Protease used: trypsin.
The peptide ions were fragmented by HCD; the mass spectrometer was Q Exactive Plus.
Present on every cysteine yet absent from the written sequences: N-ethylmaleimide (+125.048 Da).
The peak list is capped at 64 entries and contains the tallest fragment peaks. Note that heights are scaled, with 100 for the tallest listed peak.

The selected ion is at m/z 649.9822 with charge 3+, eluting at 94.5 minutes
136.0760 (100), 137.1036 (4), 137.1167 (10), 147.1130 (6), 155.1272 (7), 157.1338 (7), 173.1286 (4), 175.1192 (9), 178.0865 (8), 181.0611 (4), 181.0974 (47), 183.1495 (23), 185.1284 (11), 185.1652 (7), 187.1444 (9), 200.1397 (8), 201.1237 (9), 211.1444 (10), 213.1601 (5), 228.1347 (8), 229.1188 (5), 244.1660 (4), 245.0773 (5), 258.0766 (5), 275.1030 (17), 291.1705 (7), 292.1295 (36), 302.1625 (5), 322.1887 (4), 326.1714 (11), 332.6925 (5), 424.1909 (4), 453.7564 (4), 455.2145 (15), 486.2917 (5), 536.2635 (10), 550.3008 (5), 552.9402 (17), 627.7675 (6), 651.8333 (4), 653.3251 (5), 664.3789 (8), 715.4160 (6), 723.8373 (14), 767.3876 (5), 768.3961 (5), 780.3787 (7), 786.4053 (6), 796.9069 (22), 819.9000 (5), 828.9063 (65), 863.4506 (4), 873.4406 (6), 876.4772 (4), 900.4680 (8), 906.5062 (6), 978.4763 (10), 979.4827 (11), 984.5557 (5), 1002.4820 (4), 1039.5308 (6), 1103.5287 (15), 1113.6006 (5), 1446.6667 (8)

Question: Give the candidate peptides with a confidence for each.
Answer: YQPIDEVTESHLSFM(ox)K(+8)
ID confidence: 0.99

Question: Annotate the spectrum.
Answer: [(136.08, "Imm-Y"), (137.12, "y1-H2O"), (155.13, "y1"), (173.13, "internal-VT-CO"), (183.15, "internal-PI-CO"), (201.12, "internal-VT"), (211.14, "internal-PI"), (229.12, "internal-ID"), (245.08, "internal-DE"), (275.10, "b2-NH3"), (292.13, "b2"), (302.16, "y2"), (326.17, "internal-PID"), (455.21, "internal-PIDE"), (536.26, "y4"), (552.94, "y14+++"), (723.84, "y12++"), (768.40, "y6-H2O"), (780.38, "y13++"), (786.41, "y6"), (796.91, "y14-CH4SO++"), (819.90, "y14-H2O++"), (828.91, "y14++"), (873.44, "y7"), (1002.48, "y8"), (1039.53, "y9-CH4SO"), (1103.53, "y9"), (1446.67, "y12")]